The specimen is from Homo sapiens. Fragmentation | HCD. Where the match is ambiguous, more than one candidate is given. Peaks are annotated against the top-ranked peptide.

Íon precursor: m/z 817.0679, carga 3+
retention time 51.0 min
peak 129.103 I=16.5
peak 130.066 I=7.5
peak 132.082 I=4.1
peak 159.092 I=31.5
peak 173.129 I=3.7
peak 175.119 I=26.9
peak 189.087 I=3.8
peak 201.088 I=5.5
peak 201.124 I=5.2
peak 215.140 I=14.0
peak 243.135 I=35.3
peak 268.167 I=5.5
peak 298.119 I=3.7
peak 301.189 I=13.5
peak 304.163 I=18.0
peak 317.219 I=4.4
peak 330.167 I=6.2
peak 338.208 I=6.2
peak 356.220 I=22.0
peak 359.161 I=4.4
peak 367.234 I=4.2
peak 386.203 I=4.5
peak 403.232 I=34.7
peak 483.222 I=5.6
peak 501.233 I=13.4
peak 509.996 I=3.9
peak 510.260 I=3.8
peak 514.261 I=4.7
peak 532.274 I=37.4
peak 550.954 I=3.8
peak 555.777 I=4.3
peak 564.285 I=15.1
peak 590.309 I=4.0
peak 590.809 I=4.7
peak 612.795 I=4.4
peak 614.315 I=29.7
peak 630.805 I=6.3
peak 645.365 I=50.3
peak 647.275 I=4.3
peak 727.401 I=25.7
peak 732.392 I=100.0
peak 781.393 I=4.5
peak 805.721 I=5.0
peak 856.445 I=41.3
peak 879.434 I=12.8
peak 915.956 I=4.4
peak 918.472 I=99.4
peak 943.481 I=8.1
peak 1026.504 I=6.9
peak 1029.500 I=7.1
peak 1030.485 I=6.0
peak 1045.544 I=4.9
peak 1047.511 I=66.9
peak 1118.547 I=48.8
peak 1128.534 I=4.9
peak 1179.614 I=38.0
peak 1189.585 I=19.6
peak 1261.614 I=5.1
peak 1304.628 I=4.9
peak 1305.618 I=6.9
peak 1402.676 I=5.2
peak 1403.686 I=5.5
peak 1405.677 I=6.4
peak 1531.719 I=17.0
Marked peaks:
| m/z | ion |
|---|---|
| 159.092 | immonium W |
| 173.129 | SL-CO internal |
| 175.119 | y1 |
| 189.087 | ST internal |
| 201.088 | AE internal |
| 201.124 | SL internal |
| 215.140 | LE-CO internal |
| 243.135 | LE internal |
| 304.163 | y2 |
| 330.167 | LES internal |
| 338.208 | ILE-H2O internal |
| 356.220 | ILE internal |
| 386.203 | b3 |
| 403.232 | y3 |
| 483.222 | b4-H2O |
| 501.233 | b4 |
| 514.261 | y4-H2O |
| 532.274 | y4 |
| 564.285 | b10-H2O^2 |
| 614.315 | b5 |
| 630.805 | b11^2 |
| 645.365 | y5 |
| 727.401 | b6 |
| 732.392 | y6 |
| 856.445 | b7 |
| 918.472 | y7 |
| 943.481 | b8 |
| 1026.504 | b9-H2O |
| 1029.500 | y8-H2O |
| 1030.485 | y8-NH3 |
| 1047.511 | y8 |
| 1118.547 | y9 |
| 1128.534 | b10-NH3 |
| 1189.585 | y10 |
| 1304.628 | y11 |
| 1402.676 | b13 |
| 1403.686 | b13 13C |
| 1405.677 | y12 |
| 1531.719 | b14 |
First choice: KQEDILESTTDAAEWSLEVER, probability 0.99
PTMs: none
Error: +6.6 ppm
Intensity explained: 83%
Bonds covered: 18 of 20
Protein: Intraflagellar transport protein 57 homolog (IFT57, Q9NWB7)
Organism: Homo sapiens
Neutral mass: 2448.182 Da
Order not fixed by the main ion series: K1-E3